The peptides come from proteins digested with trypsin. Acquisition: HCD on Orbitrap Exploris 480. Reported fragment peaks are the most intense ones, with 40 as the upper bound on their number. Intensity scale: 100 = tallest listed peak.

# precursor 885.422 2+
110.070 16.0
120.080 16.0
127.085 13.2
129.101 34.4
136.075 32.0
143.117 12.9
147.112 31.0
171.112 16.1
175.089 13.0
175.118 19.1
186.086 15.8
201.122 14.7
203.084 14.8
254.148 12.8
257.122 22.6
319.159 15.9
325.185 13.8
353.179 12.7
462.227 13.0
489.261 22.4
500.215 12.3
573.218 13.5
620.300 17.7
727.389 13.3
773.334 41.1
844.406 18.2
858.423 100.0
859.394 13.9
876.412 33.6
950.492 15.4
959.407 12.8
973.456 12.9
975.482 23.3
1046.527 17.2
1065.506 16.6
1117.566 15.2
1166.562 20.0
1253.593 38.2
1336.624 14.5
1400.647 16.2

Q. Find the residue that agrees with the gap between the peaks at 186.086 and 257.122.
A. Here the gap is 71.036, a match for alanine (A) with its residue mass of 71.037.

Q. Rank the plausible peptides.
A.
- QGALM(ox)STDFELVSEAR - 0.99

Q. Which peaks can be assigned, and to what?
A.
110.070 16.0 none
120.080 16.0 imm F
127.085 13.2 none
129.101 34.4 none
136.075 32.0 none
143.117 12.9 none
147.112 31.0 none
171.112 16.1 none
175.089 13.0 none
175.118 19.1 y1
186.086 15.8 b2
201.122 14.7 none
203.084 14.8 none
254.148 12.8 none
257.122 22.6 b3
319.159 15.9 none
325.185 13.8 none
353.179 12.7 b4-NH3
462.227 13.0 y4
489.261 22.4 none
500.215 12.3 b5-NH3
573.218 13.5 none
620.300 17.7 none
727.389 13.3 none
773.334 41.1 none
844.406 18.2 none
858.423 100.0 none
859.394 13.9 none
876.412 33.6 prec-H2O(2+)
950.492 15.4 y8
959.407 12.8 none
973.456 12.9 none
975.482 23.3 none
1046.527 17.2 none
1065.506 16.6 y9
1117.566 15.2 none
1166.562 20.0 y10
1253.593 38.2 y11
1336.624 14.5 y12-CH4SO
1400.647 16.2 none

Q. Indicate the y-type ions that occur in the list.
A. y1, y4, y8, y9, y10 and y11.

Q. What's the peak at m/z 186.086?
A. The signal at m/z 186.086 corresponds to b2, namely the first 2 residues (QG), charge 1+.

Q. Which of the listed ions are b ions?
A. b2 and b3.